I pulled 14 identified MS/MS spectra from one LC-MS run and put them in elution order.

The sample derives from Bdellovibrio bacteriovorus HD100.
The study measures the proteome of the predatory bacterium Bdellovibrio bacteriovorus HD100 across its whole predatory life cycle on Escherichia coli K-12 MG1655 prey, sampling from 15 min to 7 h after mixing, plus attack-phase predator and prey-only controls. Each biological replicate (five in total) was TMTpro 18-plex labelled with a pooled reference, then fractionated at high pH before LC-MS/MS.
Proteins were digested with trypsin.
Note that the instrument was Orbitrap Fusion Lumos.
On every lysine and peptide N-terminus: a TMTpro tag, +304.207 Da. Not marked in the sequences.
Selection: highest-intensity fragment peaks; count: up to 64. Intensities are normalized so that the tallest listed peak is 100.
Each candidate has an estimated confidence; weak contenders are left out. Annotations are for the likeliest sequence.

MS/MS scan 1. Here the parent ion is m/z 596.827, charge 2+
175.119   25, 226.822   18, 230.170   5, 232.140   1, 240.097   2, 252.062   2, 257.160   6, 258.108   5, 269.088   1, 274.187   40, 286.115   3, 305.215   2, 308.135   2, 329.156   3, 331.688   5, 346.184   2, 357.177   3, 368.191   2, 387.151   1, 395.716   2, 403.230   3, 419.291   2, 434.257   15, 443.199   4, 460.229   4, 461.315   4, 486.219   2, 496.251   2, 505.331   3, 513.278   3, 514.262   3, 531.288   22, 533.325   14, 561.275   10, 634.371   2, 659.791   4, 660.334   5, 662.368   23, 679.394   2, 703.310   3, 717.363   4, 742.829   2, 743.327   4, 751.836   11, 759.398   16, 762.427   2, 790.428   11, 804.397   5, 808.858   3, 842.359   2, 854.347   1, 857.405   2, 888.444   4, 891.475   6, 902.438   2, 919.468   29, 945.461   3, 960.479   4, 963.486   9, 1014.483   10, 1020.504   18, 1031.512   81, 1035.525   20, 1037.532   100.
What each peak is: 175.12 y1 +R | 274.19 y2 +V | 403.23 y3 +E | 531.29 y4 +Q | 660.33 y5 +E | 759.40 y6 +V | 434.26 b1 +E | 533.33 b2 +V | 662.37 b3 +E | 790.43 b4 +Q | 919.47 b5 +E | 257.16 y2-NH3 | 513.28 y4-H2O | 514.26 y4-NH3 | 902.44 b5-NH3 | 505.33 a2 | 634.37 a3 | 762.43 a4 | 891.48 a5 | 357.18 internal VEQ | 387.15 internal EQE | 486.22 internal VEQE | 305.22 intact tag
Candidate: EVEQEVR (confidence 0.99)

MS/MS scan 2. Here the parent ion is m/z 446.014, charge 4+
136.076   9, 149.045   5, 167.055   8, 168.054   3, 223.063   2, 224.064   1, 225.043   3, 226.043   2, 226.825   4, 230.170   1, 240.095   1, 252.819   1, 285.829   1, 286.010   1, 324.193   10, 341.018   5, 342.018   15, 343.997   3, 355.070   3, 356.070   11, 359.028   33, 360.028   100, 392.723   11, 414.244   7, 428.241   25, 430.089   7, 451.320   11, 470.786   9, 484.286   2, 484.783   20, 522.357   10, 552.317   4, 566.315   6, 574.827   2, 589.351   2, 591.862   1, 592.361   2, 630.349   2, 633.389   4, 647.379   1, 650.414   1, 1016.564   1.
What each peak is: 451.32 y1 +K | 522.36 y2 +A | 650.41 y3 +Q | 647.38 b3 +RAD | 324.19 b3++ | 392.72 b4++ +H | 428.24 b5++ +A | 285.83 b5+++ | 484.78 b6++ +L | 566.32 b7++ +Y | 630.35 b8++ +Q | 633.39 y3-NH3 | 136.08 Y immonium
Candidate: RADHALYQAK (confidence 0.99)

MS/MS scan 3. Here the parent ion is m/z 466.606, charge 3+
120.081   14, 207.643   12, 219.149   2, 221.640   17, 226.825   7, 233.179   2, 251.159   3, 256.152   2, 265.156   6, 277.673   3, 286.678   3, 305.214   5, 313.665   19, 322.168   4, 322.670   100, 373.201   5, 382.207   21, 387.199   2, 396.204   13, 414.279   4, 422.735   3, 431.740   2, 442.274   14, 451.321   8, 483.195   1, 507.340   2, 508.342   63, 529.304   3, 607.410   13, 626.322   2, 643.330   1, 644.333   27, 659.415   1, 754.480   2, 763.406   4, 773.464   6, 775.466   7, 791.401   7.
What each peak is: 451.32 y1 +K | 508.34 y2 +G | 607.41 y3 +V | 754.48 y4 +F | 442.27 b1 +H | 221.64 b1++ | 529.30 b2 +S | 265.16 b2++ | 644.33 b3 +D | 322.67 b3++ | 791.40 b4 +F | 396.20 b4++ | 256.15 b2-H2O++ | 626.32 b3-H2O | 313.67 b3-H2O++ | 387.20 b4-H2O++ | 414.28 a1 | 763.41 a4 | 120.08 F immonium | 305.21 intact tag
Candidate: HSDFVGK (confidence 0.99)

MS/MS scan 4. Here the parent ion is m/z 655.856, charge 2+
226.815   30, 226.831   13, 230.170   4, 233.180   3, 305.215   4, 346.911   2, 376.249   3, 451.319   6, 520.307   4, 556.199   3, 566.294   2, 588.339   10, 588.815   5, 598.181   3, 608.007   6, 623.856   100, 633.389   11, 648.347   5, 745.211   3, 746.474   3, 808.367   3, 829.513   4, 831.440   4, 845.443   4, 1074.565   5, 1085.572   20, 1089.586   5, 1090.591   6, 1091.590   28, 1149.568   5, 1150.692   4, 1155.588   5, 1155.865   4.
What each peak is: 376.25 b1 +A | 520.31 b3 +SG | 633.39 b4 +L | 746.47 b5 +L | 829.51 b6-CH4SO | 623.86 parent-CH4SO++ | 305.22 intact tag
Candidate: ASGLLM(ox)NER (confidence 0.90)

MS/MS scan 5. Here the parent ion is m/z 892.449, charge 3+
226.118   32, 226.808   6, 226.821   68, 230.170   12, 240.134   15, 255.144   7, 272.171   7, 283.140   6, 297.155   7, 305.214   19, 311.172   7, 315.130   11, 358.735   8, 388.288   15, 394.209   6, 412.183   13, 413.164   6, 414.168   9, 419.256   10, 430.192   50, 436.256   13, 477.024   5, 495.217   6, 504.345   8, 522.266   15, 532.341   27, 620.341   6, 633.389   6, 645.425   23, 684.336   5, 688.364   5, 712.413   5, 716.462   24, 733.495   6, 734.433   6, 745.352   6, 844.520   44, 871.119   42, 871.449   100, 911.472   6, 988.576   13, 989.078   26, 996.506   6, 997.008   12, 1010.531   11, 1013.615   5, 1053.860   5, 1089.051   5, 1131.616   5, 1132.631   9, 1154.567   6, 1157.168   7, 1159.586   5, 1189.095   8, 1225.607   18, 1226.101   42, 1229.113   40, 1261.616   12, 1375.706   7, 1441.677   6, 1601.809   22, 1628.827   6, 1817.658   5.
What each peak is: 272.17 y2 +PR | 522.27 y4 +YS | 1375.71 y8 | 688.36 y8++ | 1601.81 y10 +PE | 996.51 y13++ +LNY | 436.26 b1 +M | 684.34 b3 +M(ox)T | 911.47 b5 +LN | 255.14 y2-NH3 | 620.34 b3-CH4SO | 1010.53 b6-CH4SO | 1154.57 b7-NH3 | 871.12 parent-CH4SO+++ | 305.21 intact tag | 871.45 parent-CH4SO+++ isotope | 997.01 y13++ isotope
Candidate: MM(ox)TLNYPEEKYEYSPR (confidence 0.85)
Likely interfering peptide: NLLAQPAAGTTEAKPAPAPQADTPAAAPQGE, charge 4, m/z 891.48; its peaks: 430.19 y4 | 532.34 b2 | 645.43 b3 | 716.46 b4 | 844.52 b5

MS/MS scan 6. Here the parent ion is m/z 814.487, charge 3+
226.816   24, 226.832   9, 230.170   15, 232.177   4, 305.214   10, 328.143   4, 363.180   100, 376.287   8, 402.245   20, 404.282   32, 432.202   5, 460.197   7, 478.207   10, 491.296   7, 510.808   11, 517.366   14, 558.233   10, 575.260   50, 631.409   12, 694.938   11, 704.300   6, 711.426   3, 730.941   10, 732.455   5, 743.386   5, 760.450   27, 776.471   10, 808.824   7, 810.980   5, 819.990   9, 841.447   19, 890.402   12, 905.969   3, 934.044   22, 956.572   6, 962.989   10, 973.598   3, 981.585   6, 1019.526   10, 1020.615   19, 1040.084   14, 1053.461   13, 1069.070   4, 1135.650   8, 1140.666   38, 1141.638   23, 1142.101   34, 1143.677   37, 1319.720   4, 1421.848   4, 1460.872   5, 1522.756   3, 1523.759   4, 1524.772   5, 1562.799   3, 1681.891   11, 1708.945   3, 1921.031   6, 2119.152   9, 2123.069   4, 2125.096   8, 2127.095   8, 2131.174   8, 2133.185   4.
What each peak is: 402.25 y3 +LNR | 1020.62 y6 +KAD | 510.81 y6++ | 1460.87 y10 | 730.94 y10++ | 981.59 b3 +KED | 491.30 b3++ | 1421.85 b7 | 711.43 b7++ | 305.21 intact tag
Candidate: KEDLLVDKADLNR (confidence 0.90)

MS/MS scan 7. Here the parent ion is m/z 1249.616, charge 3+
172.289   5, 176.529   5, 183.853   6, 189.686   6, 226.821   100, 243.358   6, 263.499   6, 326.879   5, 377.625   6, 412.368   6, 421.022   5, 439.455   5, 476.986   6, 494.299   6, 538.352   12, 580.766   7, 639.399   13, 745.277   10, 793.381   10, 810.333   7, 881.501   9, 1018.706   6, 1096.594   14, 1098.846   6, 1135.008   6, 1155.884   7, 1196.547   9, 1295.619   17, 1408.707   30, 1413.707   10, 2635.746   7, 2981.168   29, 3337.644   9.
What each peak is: 538.35 y2 +SK | 639.40 y3 +T | 881.50 y5 +NQ | 1096.59 y7 +NT | 1413.71 y9 +MW | 793.38 b4 | 1196.55 b8 | 1295.62 b9 +V | 1408.71 b10 +L
Candidate: MNENNSTTVLPSSQNANQVMWNTNQTSK (confidence 0.90)

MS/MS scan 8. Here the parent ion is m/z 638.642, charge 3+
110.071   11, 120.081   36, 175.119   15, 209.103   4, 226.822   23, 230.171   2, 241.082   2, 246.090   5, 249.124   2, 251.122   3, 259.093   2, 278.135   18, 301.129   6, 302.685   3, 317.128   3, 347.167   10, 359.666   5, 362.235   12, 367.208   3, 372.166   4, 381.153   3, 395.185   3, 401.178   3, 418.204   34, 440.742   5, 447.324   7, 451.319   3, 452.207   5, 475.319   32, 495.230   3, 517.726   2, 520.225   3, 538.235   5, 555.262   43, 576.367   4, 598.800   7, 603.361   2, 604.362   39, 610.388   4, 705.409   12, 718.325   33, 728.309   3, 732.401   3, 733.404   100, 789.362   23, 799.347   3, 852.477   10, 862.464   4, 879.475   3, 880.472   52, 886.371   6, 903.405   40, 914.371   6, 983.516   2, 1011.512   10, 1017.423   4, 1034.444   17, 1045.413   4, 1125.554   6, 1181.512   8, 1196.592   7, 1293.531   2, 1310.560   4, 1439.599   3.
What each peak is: 175.12 y1 +R | 347.17 y3 +GD | 418.20 y4 +A | 555.26 y5 +H | 278.14 y5++ | 718.33 y6 +Y | 359.67 y6++ | 789.36 y7 +A | 395.19 y7++ | 903.41 y8 +N | 452.21 y8++ | 1034.44 y9 +M | 517.73 y9++ | 1181.51 y10 +F | 1310.56 y11 +E | 1439.60 y12 +E | 362.24 b1 +G | 475.32 b2 +L | 604.36 b3 +E | 733.40 b4 +E | 880.47 b5 +F | 1011.51 b6 +M | 1125.55 b7 +N | 1196.59 b8 +A | 401.18 y4-NH3 | 538.24 y5-NH3 | 886.37 y8-NH3 | 1017.42 y9-NH3 | 1293.53 y11-NH3 | 862.46 b5-H2O | 447.32 a2 | 576.37 a3 | 705.41 a4 | 852.48 a5 | 983.52 a6 | 209.10 internal HA | 241.08 internal EE-H2O | 246.09 internal MN | 259.09 internal EE | 301.13 internal YH | 317.13 internal MNA | 372.17 internal AYH | 381.15 internal HAGD | 110.07 H immonium | 120.08 F immonium
Candidate: GLEEFMNAYHAGDR (confidence 0.99)

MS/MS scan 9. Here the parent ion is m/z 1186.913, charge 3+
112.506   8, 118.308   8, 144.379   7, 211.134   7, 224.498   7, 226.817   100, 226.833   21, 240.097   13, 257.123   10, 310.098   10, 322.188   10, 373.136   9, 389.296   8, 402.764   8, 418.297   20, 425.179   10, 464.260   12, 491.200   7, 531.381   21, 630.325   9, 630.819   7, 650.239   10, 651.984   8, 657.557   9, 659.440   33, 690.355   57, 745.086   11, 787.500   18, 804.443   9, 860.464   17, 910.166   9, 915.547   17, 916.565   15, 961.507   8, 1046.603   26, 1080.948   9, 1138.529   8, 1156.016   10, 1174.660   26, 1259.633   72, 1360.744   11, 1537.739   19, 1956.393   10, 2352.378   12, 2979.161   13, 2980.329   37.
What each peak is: 322.19 y2 +FR | 464.26 y4 +AA | 690.36 y6 +PE | 860.46 y8 +GL | 961.51 y9 +T | 1259.63 y12 +PNS | 630.33 y12++ | 418.30 b1 +L | 531.38 b2 +L | 659.44 b3 +Q | 787.50 b4 +Q | 915.55 b5 +Q | 1046.60 b6 +M | 1174.66 b7 +Q | 1156.02 y21-NH3++ | 257.12 internal QQ | 373.14 internal QED
Candidate: LLQQQMQGQQQEDYGGYPNSTGLPEAAFR (confidence 0.90)

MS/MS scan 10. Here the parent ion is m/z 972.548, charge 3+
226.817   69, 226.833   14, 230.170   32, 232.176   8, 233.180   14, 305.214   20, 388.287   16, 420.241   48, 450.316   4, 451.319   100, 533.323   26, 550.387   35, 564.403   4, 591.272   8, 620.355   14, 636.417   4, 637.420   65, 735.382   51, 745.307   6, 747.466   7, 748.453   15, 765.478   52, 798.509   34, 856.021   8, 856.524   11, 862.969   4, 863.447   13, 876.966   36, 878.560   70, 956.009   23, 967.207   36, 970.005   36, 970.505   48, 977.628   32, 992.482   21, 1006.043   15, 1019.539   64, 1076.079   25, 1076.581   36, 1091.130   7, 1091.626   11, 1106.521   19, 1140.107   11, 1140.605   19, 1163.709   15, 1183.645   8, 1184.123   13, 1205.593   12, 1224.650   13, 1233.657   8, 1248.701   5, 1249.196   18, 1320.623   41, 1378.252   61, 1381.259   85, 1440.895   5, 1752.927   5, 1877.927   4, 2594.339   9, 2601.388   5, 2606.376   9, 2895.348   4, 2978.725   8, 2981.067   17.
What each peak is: 451.32 y1 +K | 550.39 y2 +V | 637.42 y3 +S | 765.48 y4 +Q | 878.56 y5 +L | 977.63 y6 +V | 1163.71 y7 +W | 798.51 y8++ +K | 856.02 y9++ +D | 1091.13 y13++ | 1248.70 y16++ +ISD | 420.24 b1 +D | 533.32 b2 +I | 620.36 b3 +S | 735.38 b4 +D | 863.45 b5 +Q | 992.48 b6 +E | 1106.52 b7 +N | 1205.59 b8 +V | 1320.62 b9 +D | 1752.93 b10 +K | 876.97 b10++ | 970.01 b11++ +W | 1019.54 b12++ +V | 1076.08 b13++ +L | 1140.11 b14++ +Q | 747.47 y4-H2O | 748.45 y4-NH3 | 1224.65 b16-NH3++ | 305.21 intact tag | 856.52 y9++ isotope | 970.51 b11++ isotope | 1076.58 b13++ isotope | 1091.63 y13++ isotope | 1140.61 b14++ isotope
Candidate: DISDQENVDKWVLQSVK (confidence 0.99)

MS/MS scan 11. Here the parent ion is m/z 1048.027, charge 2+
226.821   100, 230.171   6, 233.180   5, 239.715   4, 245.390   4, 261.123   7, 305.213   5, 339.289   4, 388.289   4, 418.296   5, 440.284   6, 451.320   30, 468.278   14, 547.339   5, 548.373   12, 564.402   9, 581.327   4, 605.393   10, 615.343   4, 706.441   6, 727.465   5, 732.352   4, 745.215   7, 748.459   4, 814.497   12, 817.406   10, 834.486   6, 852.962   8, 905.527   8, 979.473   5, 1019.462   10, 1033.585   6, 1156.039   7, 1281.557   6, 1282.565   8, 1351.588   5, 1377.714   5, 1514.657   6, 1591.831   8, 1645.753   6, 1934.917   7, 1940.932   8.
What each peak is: 451.32 y1 +K | 564.40 y2 +L | 727.47 y3 +Y | 814.50 y4 +S | 468.28 b1 +Y | 615.34 b2 +F | 817.41 b4 +SD | 1019.46 b6 +SD | 1281.56 b8 +FD | 732.35 y10-NH3++ | 440.28 a1 | 305.21 intact tag | 1282.57 b8 isotope
Candidate: YFSDSDFDSYLK (confidence 0.99)
Likely interfering peptide: IELSSAQQTDVNLPYITADATGPK, charge 3, m/z 1047.57; its peaks: 547.34 b2 | 548.37 y2 | 605.39 y3 | 706.44 y4 | 834.49 b5 | 905.53 b6 | 1033.59 b7 | 1377.71 b10

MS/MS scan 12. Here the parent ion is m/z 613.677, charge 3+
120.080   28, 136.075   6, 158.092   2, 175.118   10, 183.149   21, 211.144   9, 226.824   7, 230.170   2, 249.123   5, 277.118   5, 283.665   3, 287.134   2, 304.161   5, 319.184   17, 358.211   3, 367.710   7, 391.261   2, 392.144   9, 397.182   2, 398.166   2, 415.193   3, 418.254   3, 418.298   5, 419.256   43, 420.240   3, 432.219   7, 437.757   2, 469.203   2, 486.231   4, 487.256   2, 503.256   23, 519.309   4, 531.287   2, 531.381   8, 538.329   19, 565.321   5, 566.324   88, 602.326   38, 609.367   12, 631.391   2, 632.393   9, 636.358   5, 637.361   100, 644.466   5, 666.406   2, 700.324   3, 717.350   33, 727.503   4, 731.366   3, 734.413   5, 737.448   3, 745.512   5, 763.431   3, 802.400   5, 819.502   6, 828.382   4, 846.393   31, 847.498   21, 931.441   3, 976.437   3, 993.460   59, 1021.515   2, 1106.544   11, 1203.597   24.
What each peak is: 175.12 y1 +R | 531.29 y4 +ENI | 602.33 y5 +A | 731.37 y6 +E | 802.40 y7 +A | 931.44 y8 +E | 418.30 b1 +L | 531.38 b2 +I | 644.47 b3 +L | 745.51 b4 +T | 158.09 y1-NH3 | 727.50 b4-H2O | 136.08 Y immonium
Candidate: LILTYEAEAENIR (confidence 0.90)
Likely interfering peptide: NFAPIFEDVAQER, charge 3, m/z 613.99; its peaks: 304.16 y2 | 432.22 y3 | 503.26 y4 | 566.32 b2 | 637.36 b3 | 717.35 y6 | 734.41 b4 | 846.39 y7 | 847.50 b5 | 993.46 y8 | 1106.54 y9 | 1203.60 y10

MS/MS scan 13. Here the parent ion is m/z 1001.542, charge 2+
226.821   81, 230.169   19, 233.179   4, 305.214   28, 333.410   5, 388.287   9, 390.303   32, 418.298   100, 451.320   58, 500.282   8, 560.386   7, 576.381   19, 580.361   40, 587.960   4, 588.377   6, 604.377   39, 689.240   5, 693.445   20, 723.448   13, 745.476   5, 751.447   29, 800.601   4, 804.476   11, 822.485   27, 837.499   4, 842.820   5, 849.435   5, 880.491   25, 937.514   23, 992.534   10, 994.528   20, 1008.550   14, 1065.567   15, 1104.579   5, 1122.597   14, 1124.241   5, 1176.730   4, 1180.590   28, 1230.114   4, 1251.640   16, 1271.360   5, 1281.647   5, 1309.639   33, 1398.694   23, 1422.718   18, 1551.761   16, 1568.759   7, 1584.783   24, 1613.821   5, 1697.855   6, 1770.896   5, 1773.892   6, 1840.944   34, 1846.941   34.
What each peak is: 451.32 y1 +K | 580.36 y2 +E | 693.45 y3 +I | 822.49 y4 +E | 937.51 y5 +D | 1008.55 y6 +A | 1122.60 y7 +N | 1251.64 y8 +E | 1398.69 y9 +F | 1584.78 y10 +W | 418.30 b1 +L | 604.38 b2 +W | 751.45 b3 +F | 880.49 b4 +E | 994.53 b5 +N | 1065.57 b6 +A | 1180.59 b7 +D | 1309.64 b8 +E | 1422.72 b9 +I | 1551.76 b10 +E | 804.48 y4-H2O | 1104.58 y7-H2O | 390.30 a1 | 576.38 a2 | 723.45 a3 | 1281.65 a8 | 992.53 parent-H2O++ | 305.21 intact tag
Candidate: LWFENADEIEK (confidence 0.99)

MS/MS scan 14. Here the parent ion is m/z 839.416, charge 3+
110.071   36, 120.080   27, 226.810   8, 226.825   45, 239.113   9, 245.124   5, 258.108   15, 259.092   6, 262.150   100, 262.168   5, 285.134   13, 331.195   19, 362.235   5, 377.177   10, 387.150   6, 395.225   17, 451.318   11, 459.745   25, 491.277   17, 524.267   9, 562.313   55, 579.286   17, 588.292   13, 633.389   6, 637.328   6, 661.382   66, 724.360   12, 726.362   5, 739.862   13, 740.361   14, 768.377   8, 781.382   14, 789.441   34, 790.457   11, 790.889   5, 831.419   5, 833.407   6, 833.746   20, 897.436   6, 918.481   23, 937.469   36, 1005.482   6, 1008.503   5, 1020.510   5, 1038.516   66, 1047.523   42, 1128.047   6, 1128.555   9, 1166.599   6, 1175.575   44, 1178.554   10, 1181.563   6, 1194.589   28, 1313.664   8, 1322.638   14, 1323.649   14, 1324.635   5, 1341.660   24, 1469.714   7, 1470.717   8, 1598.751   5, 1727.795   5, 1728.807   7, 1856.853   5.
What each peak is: 262.15 y2 +SR | 377.18 y3 +D | 637.33 y5 +FI | 724.36 y6 +S | 937.47 y8 +VN | 1038.52 y9 +T | 1175.58 y10 +H | 588.29 y10++ | 1322.64 y11 +F | 1469.71 y12 +F | 1598.75 y13 +E | 1727.80 y14 +E | 362.24 b1 +G | 491.28 b2 +E | 562.31 b3 +A | 661.38 b4 +V | 789.44 b5 +Q | 918.48 b6 +E | 1047.52 b7 +E | 1194.59 b8 +F | 1341.66 b9 +F | 739.86 b10++ +H | 1128.05 b17++ | 245.12 y2-NH3 | 1020.51 y9-H2O | 579.29 y10-H2O++ | 1323.65 b9-H2O | 1324.64 b9-NH3 | 781.38 b11-H2O++ | 1005.48 b15-NH3++ | 633.39 a4 | 1166.60 a8 | 1313.66 a9 | 833.41 parent-H2O+++ | 833.75 parent-NH3+++ | 239.11 internal HT | 258.11 internal QE | 259.09 internal EE | 285.13 internal FH | 387.15 internal QEE | 110.07 H immonium | 120.08 F immonium | 740.36 b10++ isotope | 1128.56 b17++ isotope | 1470.72 y12 isotope | 1728.81 y14 isotope
Candidate: GEAVQEEFFHTVNSFIDSR (confidence 0.99)